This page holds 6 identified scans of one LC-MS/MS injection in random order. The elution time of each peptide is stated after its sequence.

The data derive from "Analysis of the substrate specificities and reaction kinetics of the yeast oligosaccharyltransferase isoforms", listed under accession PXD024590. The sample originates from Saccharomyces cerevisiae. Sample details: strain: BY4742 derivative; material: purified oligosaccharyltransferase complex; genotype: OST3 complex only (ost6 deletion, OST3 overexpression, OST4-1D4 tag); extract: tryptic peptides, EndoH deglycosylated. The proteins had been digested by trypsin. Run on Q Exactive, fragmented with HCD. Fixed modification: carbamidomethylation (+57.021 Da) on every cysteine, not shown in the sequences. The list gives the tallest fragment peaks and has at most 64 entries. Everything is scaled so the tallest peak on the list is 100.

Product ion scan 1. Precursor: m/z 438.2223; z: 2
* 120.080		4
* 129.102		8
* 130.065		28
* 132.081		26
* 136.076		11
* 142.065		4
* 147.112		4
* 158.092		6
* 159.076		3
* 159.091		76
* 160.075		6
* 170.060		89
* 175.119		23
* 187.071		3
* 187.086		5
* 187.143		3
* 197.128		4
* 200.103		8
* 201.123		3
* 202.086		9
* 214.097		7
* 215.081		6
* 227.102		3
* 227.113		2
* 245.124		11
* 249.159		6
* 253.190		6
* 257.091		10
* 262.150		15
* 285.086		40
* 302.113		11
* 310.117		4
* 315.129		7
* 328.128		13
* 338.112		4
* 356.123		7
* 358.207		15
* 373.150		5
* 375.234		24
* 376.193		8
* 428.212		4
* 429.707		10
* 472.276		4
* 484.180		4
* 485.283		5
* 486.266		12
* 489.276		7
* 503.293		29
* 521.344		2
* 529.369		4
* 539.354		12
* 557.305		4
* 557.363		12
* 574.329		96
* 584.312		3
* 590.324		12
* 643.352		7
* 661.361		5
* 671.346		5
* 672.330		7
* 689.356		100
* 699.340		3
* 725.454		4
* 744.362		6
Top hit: WDAQLSR, probability 99%
Peaks accounted for:
mz,ion
158.09,y1-NH3
159.08,int DA-CO
159.09,immonium W
175.12,y1
187.07,int DA
200.10,int AQ
201.12,int LS
245.12,y2-NH3
262.15,y2
302.11,b2
315.13,int DAQ
358.21,y3-NH3
373.15,b3
375.23,y3
428.21,int DAQL
429.71,precursor-NH3 2+
484.18,b4-NH3
485.28,y4-H2O
486.27,y4-NH3
503.29,y4
557.31,y5-NH3
574.33,y5
671.35,y6-H2O
672.33,y6-NH3
689.36,y6
RT (min): 33.5

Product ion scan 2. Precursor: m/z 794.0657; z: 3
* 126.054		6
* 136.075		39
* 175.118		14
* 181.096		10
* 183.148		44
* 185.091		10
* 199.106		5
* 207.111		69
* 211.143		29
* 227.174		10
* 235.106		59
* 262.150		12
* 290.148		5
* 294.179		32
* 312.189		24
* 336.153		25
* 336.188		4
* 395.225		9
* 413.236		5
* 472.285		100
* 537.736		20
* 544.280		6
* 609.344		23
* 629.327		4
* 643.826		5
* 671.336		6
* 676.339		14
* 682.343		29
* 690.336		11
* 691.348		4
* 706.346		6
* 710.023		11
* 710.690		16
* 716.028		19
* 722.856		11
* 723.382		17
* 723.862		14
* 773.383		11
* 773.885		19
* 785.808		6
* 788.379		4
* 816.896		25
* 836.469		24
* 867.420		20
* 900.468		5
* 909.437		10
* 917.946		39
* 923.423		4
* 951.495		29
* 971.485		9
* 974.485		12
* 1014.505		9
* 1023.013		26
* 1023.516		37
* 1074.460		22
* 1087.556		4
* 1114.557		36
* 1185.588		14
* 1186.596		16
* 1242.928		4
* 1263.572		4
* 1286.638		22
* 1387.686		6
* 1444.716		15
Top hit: AYTPLTTSTGTTAYDLNHPISR, probability 99%
Peaks accounted for:
mz,ion
136.08,immonium Y
175.12,y1
181.10,int TP-H2O
183.15,int PL-CO
199.11,int TP
207.11,a2
211.14,int PL
235.11,b2
262.15,y2
294.18,int TPL-H2O
312.19,int TPL
336.15,b3
413.24,int TPLT
472.29,y4
609.34,y5
629.33,b6-H2O
643.83,y11 2+
682.34,y19 3+
716.03,y20 3+
722.86,y13 2+
723.38,y6
773.38,y14 2+
773.89,y14 2+ 13C
788.38,precursor-NH3 3+
816.90,y15 2+
836.47,y7
867.42,y16 2+
909.44,y17-NH3 2+
917.95,y17 2+
951.50,y8
974.49,y18 2+
1014.51,y19-NH3 2+
1023.01,y19 2+
1023.52,y19 2+ 13C
1114.56,y9
1185.59,y10
1186.60,y10 13C
1286.64,y11
1387.69,y12
1444.72,y13
RT (min): 57.7

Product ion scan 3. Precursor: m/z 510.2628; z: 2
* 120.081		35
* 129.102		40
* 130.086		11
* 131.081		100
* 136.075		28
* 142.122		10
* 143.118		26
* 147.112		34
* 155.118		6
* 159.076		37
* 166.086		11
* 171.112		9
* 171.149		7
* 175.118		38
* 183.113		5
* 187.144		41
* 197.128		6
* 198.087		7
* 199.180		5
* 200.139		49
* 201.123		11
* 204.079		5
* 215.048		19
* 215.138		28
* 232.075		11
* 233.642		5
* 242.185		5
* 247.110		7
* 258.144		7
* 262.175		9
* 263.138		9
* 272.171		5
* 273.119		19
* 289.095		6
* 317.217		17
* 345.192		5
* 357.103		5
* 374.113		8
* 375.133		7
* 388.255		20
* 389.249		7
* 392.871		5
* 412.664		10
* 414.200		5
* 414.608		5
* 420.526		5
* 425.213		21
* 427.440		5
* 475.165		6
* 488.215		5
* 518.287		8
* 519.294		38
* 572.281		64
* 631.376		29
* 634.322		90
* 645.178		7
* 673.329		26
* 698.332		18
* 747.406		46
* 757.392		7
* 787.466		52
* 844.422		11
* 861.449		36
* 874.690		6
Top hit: SANIDMAGLK, probability 99%
Peaks accounted for:
mz,ion
129.10,y1-H2O
130.09,y1-NH3
131.08,a2
147.11,y1
159.08,b2
242.19,y2-H2O
273.12,b3
317.22,y3
375.13,int DMAG
388.26,y4
414.20,int ANID
519.29,y5
634.32,y6
747.41,y7
844.42,y8-NH3
861.45,y8
RT (min): 41.8

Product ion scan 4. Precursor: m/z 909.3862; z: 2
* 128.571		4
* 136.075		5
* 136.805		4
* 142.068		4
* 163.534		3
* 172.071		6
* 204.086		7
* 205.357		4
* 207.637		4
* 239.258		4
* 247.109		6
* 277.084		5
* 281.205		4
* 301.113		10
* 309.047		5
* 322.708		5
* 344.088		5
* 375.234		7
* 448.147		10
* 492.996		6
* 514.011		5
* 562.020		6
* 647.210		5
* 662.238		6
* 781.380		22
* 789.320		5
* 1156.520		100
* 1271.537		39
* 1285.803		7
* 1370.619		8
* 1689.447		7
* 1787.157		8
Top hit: NGEM[Oxidation]VDPYDYENSLR, probability 99%
Peaks accounted for:
mz,ion
136.08,immonium Y
172.07,b2
247.11,int M[Oxidation]V
277.08,int EM[Oxidation]
301.11,b3
375.23,y3
448.15,b4
662.24,b6
781.38,y6
1156.52,y9
1271.54,y10
1370.62,y11
RT (min): 58.6

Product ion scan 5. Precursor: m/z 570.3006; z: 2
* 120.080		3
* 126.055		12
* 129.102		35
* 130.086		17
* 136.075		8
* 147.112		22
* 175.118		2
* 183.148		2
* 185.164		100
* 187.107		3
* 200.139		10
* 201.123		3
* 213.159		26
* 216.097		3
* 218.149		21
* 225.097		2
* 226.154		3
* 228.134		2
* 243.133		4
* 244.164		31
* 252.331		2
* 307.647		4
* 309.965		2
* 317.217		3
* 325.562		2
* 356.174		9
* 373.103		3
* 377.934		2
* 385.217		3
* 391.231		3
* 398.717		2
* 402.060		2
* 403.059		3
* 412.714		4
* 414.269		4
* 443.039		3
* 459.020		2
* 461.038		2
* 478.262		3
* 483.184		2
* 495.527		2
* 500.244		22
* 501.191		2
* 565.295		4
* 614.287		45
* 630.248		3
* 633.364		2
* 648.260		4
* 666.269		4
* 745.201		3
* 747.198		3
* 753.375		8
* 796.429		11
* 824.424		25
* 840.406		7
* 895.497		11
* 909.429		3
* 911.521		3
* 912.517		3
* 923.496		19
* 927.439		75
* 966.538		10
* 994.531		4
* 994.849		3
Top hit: LVSSSTSSFPK, probability 99%
Peaks accounted for:
mz,ion
120.08,immonium F
129.10,y1-H2O
130.09,y1-NH3
147.11,y1
185.16,a2
187.11,int VS
213.16,b2
226.15,y2-H2O
244.16,y2
391.23,y3
478.26,y4
565.30,y5
753.38,y7
840.41,y8
909.43,y9-H2O
927.44,y9
Likely also present: RLDDNPLVAK (2+), giving y2 218.15, y3 317.22, b3 385.22, b4 500.24, b5 614.29, b7 824.42, b8 923.50, b9 994.53
RT (min): 30.9

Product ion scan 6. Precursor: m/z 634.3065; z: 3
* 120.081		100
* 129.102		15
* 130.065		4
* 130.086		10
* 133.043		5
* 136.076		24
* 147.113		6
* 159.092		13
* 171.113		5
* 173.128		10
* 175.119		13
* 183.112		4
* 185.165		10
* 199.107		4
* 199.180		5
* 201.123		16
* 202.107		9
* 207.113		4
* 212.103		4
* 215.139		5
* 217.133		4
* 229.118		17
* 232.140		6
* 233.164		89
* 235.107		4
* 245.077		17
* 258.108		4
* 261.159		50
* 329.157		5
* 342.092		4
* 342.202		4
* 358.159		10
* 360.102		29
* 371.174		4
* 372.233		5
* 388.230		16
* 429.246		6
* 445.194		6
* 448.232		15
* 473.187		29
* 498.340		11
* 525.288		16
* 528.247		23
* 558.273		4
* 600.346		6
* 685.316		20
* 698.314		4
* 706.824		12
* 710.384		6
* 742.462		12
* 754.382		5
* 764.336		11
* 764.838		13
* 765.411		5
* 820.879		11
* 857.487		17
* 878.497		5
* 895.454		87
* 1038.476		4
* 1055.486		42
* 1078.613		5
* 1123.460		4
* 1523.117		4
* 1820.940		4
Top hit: FLLDEDICPLCHGVGR, probability 99%
Peaks accounted for:
mz,ion
120.08,immonium F
133.04,immonium C(cam)
175.12,y1
201.12,int LD-CO
229.12,int LD
232.14,y2
233.16,a2
245.08,int DE
261.16,b2
342.09,int DED-H2O
342.20,int LLD
358.16,int LDE
360.10,int DED
371.17,int ICP
388.23,y4
448.23,y8 2+
473.19,int LDED
525.29,y5
528.25,y9 2+
685.32,y6
698.31,y12-NH3 2+
706.82,y12 2+
764.34,y13 2+
764.84,y13 2+ 13C
820.88,y14 2+
895.45,y8
1055.49,y9
RT (min): 74.6